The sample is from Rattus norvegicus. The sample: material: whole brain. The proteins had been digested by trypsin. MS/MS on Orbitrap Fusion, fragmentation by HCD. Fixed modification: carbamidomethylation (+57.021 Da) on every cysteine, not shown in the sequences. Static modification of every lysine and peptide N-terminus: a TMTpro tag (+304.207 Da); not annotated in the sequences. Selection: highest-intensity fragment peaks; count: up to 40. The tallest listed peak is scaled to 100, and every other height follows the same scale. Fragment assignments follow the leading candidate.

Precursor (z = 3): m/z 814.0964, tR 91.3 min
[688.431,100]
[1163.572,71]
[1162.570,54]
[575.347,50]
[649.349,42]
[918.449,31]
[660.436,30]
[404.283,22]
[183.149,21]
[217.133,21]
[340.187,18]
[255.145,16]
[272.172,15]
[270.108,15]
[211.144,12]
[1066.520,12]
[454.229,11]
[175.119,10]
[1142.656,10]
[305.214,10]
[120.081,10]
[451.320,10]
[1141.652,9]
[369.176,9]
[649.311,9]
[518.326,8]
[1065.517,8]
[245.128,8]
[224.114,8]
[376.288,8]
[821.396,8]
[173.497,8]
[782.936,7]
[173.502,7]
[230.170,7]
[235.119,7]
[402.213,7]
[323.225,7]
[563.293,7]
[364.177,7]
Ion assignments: y1 (175.119); y2 (272.172); y5 (649.349); y7 (821.396); y8 (918.449); y9 (1065.517); y10 (1162.570); b1 (404.283); b2 (518.326); b3 (575.347); b4 (688.431); b8 (1141.652); y2-NH3 (255.145); y3-NH3 (402.213); a1 (376.288); a4 (660.436); LP-CO internal (183.149); LP internal (211.144); PF-CO internal (217.133); HP internal (235.119); PF internal (245.128); PGD internal (270.108); PIE internal (340.187); PGDV internal (369.176); PIEN internal (454.229); imm F (120.081); cleaved tag (305.214); b8 13C (1142.656); y10 13C (1163.572)
Top candidate: VNGLPIENHPFPGDVMFPR (prob. 99%)
Elemental formula: C106[13C]7H171N27[15N]2O29S | Calculated monoisotopic mass: 2439.2694 Da | Mass error: -0.8 ppm | Share of listed intensity explained: 88% | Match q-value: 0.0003 | Measured neutral mass: 2439.267 Da